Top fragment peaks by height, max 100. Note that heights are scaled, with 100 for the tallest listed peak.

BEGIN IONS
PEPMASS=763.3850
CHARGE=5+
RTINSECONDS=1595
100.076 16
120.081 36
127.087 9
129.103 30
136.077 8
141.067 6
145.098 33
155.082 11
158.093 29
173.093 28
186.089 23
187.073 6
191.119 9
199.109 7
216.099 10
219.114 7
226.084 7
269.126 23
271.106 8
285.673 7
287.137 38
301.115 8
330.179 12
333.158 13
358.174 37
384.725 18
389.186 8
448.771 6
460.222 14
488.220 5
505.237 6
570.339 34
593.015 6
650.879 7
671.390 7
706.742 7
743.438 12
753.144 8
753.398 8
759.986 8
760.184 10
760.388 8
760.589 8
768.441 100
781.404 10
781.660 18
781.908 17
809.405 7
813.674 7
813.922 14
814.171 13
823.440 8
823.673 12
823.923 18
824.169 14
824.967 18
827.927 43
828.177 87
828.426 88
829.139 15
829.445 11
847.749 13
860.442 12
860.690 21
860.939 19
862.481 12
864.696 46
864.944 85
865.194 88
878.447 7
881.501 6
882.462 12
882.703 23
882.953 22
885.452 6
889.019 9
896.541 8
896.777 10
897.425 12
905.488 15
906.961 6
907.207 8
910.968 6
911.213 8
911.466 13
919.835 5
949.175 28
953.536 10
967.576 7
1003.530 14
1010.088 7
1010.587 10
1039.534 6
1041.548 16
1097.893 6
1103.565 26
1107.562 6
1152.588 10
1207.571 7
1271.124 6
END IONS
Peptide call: ATNAFGENYMETHNDVLEKYGKYGLAKPTPANLR (secure)
Mods: none; Formula: C169H258N46O53S; Calculated monoisotopic mass: 3811.8628 Da; Precursor error: +6.8 ppm; Bonds covered: 21 of 33; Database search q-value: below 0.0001; Protein: Adenylyl-sulfate reductase (DEACI_0465, A0A8S0XAH9); Location: 267-300; Protein's organism: Acididesulfobacillus acetoxydans
Fragment ions: 570.34 is y5, 285.67 is y5(2+), 671.39 is y6, 768.44 is y7, 384.73 is y7(2+), 896.54 is y8, 448.77 is y8(2+), 967.58 is y9, 650.88 is y12(2+), 743.44 is y14(2+), 824.97 is y15(2+), 889.02 is y16(2+), 593.02 is y16(3+), 953.54 is y17(2+), 1010.09 is y18(2+), 706.74 is y19(3+), 862.48 is y23(3+), 905.49 is y24(3+), 949.18 is y25(3+), 1003.53 is y26(3+), 1041.55 is y27(3+), 1103.57 is y29(3+), 1152.59 is y30(3+), 173.09 is b2, 287.14 is b3, 358.17 is b4, 505.24 is b5, 158.09 is y1-NH3, 155.08 is b2-H2O, 269.13 is b3-H2O, 488.22 is b5-NH3, 145.10 is a2, 330.18 is a4, 759.99 is precursor-NH3(5+), 301.12 is GEN internal, 333.16 is NAF internal, 120.08 is immonium F, 136.08 is immonium Y, 760.18 is precursor-NH3(5+) M+1, 760.39 is precursor-NH3(5+) M+2, 760.59 is precursor-NH3(5+) M+3, 1010.59 is y18(2+) M+1

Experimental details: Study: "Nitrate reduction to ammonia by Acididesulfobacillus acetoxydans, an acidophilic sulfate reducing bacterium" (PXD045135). Sample organism: Acididesulfobacillus acetoxydans. Recorded for this sample: strain: DSM 29876; material: cells; medium: anoxic basal medium with glycerol and yeast extract; time: mid-exponential phase; treatment: sulfate as electron acceptor (20 mM sulfate). enzyme=trypsin. Precursors were fragmented using HCD; instrument: Orbitrap Exploris 480.